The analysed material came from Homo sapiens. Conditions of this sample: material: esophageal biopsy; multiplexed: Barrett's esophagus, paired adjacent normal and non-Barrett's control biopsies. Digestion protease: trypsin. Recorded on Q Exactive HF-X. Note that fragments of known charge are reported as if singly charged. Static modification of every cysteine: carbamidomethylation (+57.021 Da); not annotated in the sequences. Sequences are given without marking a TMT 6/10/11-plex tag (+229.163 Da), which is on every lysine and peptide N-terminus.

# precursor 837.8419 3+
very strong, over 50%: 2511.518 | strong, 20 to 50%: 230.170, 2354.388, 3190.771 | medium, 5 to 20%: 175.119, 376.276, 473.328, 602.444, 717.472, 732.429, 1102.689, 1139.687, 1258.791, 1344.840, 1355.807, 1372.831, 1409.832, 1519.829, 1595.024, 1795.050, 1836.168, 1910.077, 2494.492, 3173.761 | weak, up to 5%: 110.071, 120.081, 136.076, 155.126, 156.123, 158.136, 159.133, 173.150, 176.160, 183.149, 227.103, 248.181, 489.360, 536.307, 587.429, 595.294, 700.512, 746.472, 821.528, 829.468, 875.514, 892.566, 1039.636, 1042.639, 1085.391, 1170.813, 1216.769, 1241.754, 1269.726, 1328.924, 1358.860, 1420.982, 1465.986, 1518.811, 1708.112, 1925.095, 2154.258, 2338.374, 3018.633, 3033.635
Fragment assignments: whole tag = 230.170, y(1) = 376.276, y(2) = 489.360, b(1) = 587.429, y(3) = 602.444, b(2) = 700.512, y(4) = 717.472, y(7) = 1042.639, b(6) = 1102.689, y(8) = 1139.687, b(7)-NH3 = 1241.754, b(7) = 1258.791, a(8) = 1344.840, b(8)-NH3 = 1355.807, b(8) = 1372.831, y(10) = 1409.832, b(12) = 1795.050, b(13) = 1910.077, y(15) = 1925.095, precursor = 2511.518
Best hit: KLLSSDRNPPIDDLIK
How sure: 99%
Competing matches: n/a
Modifications: only the fixed ones | Formula: C104[13C]12H198N25[15N]3O32 | Calculated mass: 2510.5041 Da | Precursor mass error: -0.1 ppm | Intensity explained: 50% | Cleavages seen: 10 of 15 | Precursor neutral mass: 2510.504 Da | Residues whose order the peaks leave open: L3-D6, P10-D12